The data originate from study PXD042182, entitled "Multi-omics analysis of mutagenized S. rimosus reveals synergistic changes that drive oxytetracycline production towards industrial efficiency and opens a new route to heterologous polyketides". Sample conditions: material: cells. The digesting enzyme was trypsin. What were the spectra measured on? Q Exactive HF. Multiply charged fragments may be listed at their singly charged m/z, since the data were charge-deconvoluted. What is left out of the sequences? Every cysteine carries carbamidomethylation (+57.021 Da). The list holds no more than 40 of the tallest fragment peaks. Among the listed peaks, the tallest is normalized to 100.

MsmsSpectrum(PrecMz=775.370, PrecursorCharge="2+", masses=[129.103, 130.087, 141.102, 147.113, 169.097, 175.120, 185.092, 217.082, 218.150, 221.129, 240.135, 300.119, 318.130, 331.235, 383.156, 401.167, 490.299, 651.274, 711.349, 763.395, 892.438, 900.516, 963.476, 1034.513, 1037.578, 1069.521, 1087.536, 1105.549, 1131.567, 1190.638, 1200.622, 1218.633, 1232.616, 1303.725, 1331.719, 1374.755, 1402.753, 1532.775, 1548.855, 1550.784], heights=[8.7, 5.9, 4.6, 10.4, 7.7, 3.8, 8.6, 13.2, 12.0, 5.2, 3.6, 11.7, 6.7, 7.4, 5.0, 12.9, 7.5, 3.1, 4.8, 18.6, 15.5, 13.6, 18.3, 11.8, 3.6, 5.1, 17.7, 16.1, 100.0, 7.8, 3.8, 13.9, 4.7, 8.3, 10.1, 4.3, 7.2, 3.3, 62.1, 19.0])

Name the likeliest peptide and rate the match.
TDTTPAAEGTDTLTR
P(correct): 0.99

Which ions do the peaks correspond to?
internal PA-CO	141.102
internal PA	169.097
y1	175.120
b2	217.082
internal PAA	240.135
b3-H2O	300.119
b3	318.130
b4-H2O	401.167
y4	490.299
y7	763.395
y8	892.438
y9	963.476
y10	1034.513
y11	1131.567
y12	1232.616

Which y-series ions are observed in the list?
y1, y4, y7, y8, y9, y10, y11 and y12.